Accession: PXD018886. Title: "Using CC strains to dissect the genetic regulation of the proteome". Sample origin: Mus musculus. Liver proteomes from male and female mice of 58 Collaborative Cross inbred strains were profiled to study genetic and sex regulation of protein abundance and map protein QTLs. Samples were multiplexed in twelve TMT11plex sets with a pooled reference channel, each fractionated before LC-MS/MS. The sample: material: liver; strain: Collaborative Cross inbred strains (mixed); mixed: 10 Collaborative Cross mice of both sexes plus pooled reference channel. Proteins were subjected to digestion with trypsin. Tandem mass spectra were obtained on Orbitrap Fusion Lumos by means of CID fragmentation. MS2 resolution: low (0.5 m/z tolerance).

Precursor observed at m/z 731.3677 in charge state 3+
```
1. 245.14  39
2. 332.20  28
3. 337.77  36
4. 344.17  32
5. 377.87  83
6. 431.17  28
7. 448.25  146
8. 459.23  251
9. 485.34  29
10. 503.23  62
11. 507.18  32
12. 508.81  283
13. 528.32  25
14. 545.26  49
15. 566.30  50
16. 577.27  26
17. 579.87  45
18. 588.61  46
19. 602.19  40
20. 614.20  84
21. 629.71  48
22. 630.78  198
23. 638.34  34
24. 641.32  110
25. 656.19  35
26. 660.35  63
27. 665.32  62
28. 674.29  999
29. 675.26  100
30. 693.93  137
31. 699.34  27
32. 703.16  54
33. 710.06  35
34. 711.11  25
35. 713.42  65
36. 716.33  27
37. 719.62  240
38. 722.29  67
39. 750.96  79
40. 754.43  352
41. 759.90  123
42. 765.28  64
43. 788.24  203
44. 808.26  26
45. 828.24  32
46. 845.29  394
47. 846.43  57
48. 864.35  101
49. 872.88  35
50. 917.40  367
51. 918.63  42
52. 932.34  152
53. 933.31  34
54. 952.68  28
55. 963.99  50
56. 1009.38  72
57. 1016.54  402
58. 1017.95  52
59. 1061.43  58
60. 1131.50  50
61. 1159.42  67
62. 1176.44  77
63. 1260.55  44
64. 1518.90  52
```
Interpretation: (+229.16)-PSNILYVDESGNPEC(+57.02)LR
Reliability: 99%
Not ruled out: n/a
Modifications: a TMT 6/10/11-plex tag on the N-terminus and carbamidomethylation on C15
Formula: C91[13C]4H151N24[15N]O32S
Precursor mass error: +1.4 ppm
Share of listed intensity explained: 82%
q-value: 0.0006
Taxon: Mus musculus
Order taken from the database: P1-N3, C15-L16
Peak identities:
```
1. 245.14  39 <?>
2. 332.20  28 <?>
3. 337.77  36 <y5++>
4. 344.17  32 <?>
5. 377.87  83 <b5++>
6. 431.17  28 <y3-NH3>
7. 448.25  146 <y3>
8. 459.23  251 <b6++>
9. 485.34  29 <?>
10. 503.23  62 <?>
11. 507.18  32 <?>
12. 508.81  283 <b7++>
13. 528.32  25 <b3>
14. 545.26  49 <?>
15. 566.30  50 <b8++>
16. 577.27  26 <y4>
17. 579.87  45 <?>
18. 588.61  46 <y10++>
19. 602.19  40 <?>
20. 614.20  84 <?>
21. 629.71  48 <?>
22. 630.78  198 <b9++>
23. 638.34  34 <y11++>
24. 641.32  110 <b4>
25. 656.19  35 <y5-H2O>
26. 660.35  63 <?>
27. 665.32  62 <b10-H2O++>
28. 674.29  999 <y5>
29. 675.26  100 <y5 13C>
30. 693.93  137 <b11-H2O++>
31. 699.34  27 <?>
32. 703.16  54 <?>
33. 710.06  35 <?>
34. 711.11  25 <?>
35. 713.42  65 <?>
36. 716.33  27 <?>
37. 719.62  240 <y12++>
38. 722.29  67 <?>
39. 750.96  79 <b12-H2O++>
40. 754.43  352 <b5>
41. 759.90  123 <b12++>
42. 765.28  64 <?>
43. 788.24  203 <y6>
44. 808.26  26 <?>
45. 828.24  32 <?>
46. 845.29  394 <y7>
47. 846.43  57 <y7 13C>
48. 864.35  101 <b14-H2O++ or b14-NH3++>
49. 872.88  35 <b14++>
50. 917.40  367 <b6>
51. 918.63  42 <?>
52. 932.34  152 <y8>
53. 933.31  34 <?>
54. 952.68  28 <?>
55. 963.99  50 <?>
56. 1009.38  72 <b16++>
57. 1016.54  402 <b7>
58. 1017.95  52 <?>
59. 1061.43  58 <y9>
60. 1131.50  50 <b8>
61. 1159.42  67 <y10-NH3>
62. 1176.44  77 <y10>
63. 1260.55  44 <b9>
64. 1518.90  52 <?>
```